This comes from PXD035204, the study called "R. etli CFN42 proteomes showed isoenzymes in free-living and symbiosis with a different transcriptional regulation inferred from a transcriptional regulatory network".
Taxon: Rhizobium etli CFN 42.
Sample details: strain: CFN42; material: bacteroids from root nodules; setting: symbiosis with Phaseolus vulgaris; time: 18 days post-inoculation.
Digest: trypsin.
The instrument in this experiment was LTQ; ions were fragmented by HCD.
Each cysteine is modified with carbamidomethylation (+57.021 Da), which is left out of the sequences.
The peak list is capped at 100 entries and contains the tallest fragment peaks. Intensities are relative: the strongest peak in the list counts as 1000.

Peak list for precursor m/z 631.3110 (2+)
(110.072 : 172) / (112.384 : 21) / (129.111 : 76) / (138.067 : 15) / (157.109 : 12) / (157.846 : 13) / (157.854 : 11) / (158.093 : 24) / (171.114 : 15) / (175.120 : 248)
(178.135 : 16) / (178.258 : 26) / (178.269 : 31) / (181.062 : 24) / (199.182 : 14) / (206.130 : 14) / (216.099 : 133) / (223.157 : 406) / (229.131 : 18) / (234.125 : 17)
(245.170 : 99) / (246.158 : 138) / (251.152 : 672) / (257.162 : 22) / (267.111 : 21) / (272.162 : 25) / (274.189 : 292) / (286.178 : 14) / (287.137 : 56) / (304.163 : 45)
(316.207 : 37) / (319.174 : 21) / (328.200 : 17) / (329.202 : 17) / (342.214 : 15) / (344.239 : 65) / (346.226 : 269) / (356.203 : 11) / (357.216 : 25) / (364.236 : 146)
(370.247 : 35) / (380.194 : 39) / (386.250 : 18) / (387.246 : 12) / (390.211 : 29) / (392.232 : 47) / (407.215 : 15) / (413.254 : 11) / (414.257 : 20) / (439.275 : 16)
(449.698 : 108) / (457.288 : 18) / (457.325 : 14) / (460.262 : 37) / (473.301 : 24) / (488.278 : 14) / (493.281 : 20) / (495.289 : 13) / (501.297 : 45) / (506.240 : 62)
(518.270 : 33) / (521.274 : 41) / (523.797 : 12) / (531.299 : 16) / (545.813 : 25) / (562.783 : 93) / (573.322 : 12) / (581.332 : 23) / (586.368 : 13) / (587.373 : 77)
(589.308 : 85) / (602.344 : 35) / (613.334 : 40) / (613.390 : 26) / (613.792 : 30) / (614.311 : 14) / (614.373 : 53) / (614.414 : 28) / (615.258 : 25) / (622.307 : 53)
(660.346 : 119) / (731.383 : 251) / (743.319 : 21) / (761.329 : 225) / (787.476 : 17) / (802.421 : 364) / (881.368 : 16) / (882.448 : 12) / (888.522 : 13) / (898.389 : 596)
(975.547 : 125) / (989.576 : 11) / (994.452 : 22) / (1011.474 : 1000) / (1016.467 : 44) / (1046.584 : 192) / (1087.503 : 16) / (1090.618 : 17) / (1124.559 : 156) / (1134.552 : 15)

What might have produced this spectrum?
  HLLHEPCEAR: high, 99%

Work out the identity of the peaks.
immonium H 110.072, y1-H2O 157.109, y1-NH3 158.093, y1 175.120, a2 223.157, y2-NH3 229.131, y2 246.158, b2 251.152, int. HE 267.111, b3-H2O 346.226, b3 364.236, int. LHE 380.194, y7^2 449.698, a4 473.301, int. LLHE 493.281, b4 501.297, y8^2 506.240, y9^2 562.783, y5-NH3 615.258, precursor-H2O^2 622.307, y6-H2O 743.319, y6 761.329, y7-NH3 881.368, y7 898.389, y8-NH3 994.452, y8 1011.474, b8 1016.467, b9 1087.503, y9 1124.559

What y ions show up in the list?
y1, y2, y6, y7, y8 and y9.

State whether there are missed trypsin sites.
It has none.